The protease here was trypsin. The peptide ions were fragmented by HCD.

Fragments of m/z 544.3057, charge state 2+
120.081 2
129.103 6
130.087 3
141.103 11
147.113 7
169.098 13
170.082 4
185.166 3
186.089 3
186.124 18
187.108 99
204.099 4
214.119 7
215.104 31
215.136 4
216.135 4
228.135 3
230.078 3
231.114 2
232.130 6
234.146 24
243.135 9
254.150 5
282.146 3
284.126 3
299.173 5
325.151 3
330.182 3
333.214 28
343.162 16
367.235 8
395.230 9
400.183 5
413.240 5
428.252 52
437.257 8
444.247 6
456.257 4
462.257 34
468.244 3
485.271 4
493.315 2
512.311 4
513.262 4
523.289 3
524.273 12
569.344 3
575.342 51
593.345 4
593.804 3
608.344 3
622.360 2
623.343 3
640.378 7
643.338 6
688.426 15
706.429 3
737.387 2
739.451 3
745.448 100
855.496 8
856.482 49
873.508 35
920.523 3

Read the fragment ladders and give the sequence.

The neutral mass calculated from the precursor m/z 544.3057 and charge 2+ is 1086.597 Da.

y series (read from the C-terminus; start 19.018, water plus a proton):
y1 147.113: +128.095 = K
y2 234.146: +87.033 = S
y3 333.214: +99.068 = V
y4 462.257: +129.043 = E
y5 575.342: +113.085 = L/I
y6 688.426: +113.084 = L/I
y7 745.448: +57.022 = G
y8 873.508: +128.060 = Q
End of the y ladder to MH+: 214.10 = possibly D + V (order not shown)

b ladder, read from the N-terminal end, beginning with a proton (1.007):
b2 215.104: +214.097 = possibly D + V (order not shown)
b3 343.162: +128.058 = Q
b4 400.183: +57.021 = G

Result: [gap 214.097]QGLLEVSK, incomplete where a mass is shown. I and L are not distinguished.

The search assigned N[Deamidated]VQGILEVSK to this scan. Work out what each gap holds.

Gap 214.097 -> N[Deamidated]V (214.095)
Peptide mass: 1086.592 Da (calculated).

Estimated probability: 0.99
What each peak is:
* 745.448 = y7
* 187.108 = a2
* 428.252 = y8-18^2+
* 575.342 = y5
* 856.482 = y8-17
* 873.508 = y8
* 462.257 = y4
* 215.104 = b2
* 333.214 = y3
* 234.146 = y2
* 343.162 = b3
* 688.426 = y6
* 243.135 = internal-LE
* 437.257 = y8^2+
* 855.496 = y8-18
* 147.113 = y1
* 129.103 = y1-18
* 444.247 = y4-18
* 400.183 = b4
* 299.173 = internal-QGI
* 413.240 = internal-GILE
* 216.135 = y2-18
* 608.344 = b6-18
* 186.089 = internal-QG
* 325.151 = b3-18
* 130.087 = y1-17
* 228.135 = internal-VQ
* 737.387 = b7-18